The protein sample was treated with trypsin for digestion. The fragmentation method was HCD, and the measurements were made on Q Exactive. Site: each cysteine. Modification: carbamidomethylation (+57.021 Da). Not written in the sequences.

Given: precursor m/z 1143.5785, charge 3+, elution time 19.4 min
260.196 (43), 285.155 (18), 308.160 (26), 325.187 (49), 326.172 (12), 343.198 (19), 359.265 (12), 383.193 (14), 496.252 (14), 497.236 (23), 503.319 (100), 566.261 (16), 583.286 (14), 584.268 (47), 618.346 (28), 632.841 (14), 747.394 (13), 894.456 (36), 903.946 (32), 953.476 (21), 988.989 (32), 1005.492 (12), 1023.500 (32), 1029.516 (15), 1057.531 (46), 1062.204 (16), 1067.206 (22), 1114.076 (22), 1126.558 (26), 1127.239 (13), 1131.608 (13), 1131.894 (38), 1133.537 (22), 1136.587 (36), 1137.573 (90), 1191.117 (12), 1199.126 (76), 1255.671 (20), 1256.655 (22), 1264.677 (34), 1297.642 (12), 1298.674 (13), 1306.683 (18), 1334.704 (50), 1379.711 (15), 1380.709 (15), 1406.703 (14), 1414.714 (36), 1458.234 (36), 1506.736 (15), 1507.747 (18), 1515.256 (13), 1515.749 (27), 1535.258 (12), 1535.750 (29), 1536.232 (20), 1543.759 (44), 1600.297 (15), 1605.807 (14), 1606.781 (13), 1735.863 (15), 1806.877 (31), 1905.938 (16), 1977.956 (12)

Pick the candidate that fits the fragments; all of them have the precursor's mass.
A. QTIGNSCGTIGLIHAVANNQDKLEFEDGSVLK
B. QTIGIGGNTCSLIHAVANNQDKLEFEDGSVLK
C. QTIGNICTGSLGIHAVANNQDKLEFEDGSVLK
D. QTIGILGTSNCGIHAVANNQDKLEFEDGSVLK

Best fit: A
How many b and y ions match? 30 for A, 25 for B, 27 for C and 25 for D.

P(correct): 99%
Peak assignments:
  260.196 y2
  285.155 internal-IGN
  325.187 b3-H2O
  326.172 b3-NH3
  343.198 b3
  359.265 y3
  383.193 b4-NH3
  496.252 b5-H2O
  497.236 b5-NH3
  503.319 y5
  583.286 b6-H2O
  584.268 b6-NH3
  618.346 y6
  632.841 y11^2+
  747.394 y7
  894.456 y8
  903.946 y16^2+
  953.476 y17^2+
  988.989 y18^2+
  1005.492 y9-H2O
  1023.500 y9
  1029.516 y29^3+
  1057.531 y19^2+
  1067.206 y30^3+
  1114.076 y20^2+
  1136.587 y10
  1137.573 parent-H2O^3+
  1199.126 y22^2+
  1255.671 y23^2+
  1264.677 y11
  1297.642 b13-H2O
  1334.704 y25^2+
  1379.711 y12
  1380.709 y12 isotope
  1414.714 y26^2+
  1458.234 y27^2+
  1506.736 b15-NH3
  1507.747 y13
  1515.256 y28^2+
  1515.749 y28^2+ isotope
  1535.258 y29-NH3^2+
  1535.750 b29^2+
  1543.759 y29^2+
  1600.297 y30^2+
  1605.807 b16-NH3
  1735.863 y15
  1806.877 y16
  1905.938 y17